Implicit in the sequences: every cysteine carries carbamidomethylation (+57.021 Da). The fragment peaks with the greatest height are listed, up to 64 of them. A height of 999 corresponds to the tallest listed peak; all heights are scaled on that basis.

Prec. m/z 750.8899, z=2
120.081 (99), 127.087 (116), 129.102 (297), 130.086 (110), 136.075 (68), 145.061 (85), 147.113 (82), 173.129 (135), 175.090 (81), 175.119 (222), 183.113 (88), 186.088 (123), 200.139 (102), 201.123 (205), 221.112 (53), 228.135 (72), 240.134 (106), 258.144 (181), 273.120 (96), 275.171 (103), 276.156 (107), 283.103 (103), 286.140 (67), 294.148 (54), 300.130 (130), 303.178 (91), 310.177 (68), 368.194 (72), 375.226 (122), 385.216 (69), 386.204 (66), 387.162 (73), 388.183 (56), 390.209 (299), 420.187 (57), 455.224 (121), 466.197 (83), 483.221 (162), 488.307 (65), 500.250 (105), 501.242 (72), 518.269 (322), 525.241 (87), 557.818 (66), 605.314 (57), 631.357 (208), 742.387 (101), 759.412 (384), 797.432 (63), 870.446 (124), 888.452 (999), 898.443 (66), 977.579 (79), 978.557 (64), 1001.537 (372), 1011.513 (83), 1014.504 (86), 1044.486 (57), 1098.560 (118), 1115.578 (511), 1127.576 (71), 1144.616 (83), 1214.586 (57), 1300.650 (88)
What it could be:
#1 LSGQNIEQLQSGAR, very strong
Modified residues: none | Precursor mass error: -2.6 ppm | Bond coverage: 11 of 13 | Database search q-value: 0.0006
Peak annotations: int(SG) (145.061); a2 (173.129); y1 (175.119); b2-H2O (183.113); int(GQ) (186.088); int(NI-CO) (200.139); b2 (201.123); int(NI) (228.135); b3-H2O (240.134); b3 (258.144); int(SGQ) (273.120); int(GQN) (300.130); y3 (303.178); b4-H2O (368.194); b4 (386.204); int(SGQN) (387.162); y4 (390.209); b5-NH3 (483.221); b5 (500.250); y5-NH3 (501.242); y5 (518.269); y6 (631.357); y7 (759.412); y8 (888.452); y9 (1001.537); y10-NH3 (1098.560); y10 (1115.578); y12 (1300.650)

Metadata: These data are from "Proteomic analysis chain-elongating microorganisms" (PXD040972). Sample conditions: organism: Clostridium kluyveri-dominated enrichment culture; material: cell pellet; medium: mineral medium. Peptides were produced with trypsin as the protease. Instrument and fragmentation method: Q Exactive, HCD.